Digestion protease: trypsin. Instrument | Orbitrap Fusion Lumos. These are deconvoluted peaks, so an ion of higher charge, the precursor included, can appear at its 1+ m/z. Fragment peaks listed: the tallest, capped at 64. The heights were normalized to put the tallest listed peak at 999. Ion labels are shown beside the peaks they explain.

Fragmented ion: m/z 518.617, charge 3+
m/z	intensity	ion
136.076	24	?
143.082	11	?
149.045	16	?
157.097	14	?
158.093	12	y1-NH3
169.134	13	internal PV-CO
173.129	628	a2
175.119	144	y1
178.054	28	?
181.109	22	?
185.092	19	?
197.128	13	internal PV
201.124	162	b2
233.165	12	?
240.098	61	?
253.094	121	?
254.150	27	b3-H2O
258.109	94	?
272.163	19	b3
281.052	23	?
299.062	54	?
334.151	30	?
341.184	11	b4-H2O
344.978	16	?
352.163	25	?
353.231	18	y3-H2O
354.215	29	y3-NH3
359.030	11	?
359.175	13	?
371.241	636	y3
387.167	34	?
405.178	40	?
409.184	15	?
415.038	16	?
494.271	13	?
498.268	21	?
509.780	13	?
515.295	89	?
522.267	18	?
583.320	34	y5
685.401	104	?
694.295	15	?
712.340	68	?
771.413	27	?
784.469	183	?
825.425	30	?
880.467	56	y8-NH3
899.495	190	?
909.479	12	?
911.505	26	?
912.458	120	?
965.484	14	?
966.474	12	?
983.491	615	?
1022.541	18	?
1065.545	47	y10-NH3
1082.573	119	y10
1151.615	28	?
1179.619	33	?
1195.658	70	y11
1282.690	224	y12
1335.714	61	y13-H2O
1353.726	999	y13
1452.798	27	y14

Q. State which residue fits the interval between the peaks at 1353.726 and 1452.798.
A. The residue matching the gap of 99.072 is valine (V), residue mass 99.068.

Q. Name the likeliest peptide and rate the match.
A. TVASLGQGTRPDPVR
Est. probability: 99%
Close rivals: none

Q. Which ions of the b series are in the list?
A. b2 and b3.

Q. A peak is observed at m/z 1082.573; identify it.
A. m/z 1082.573 = y10; the last 10 residues (GQGTRPDPVR), charge 1+.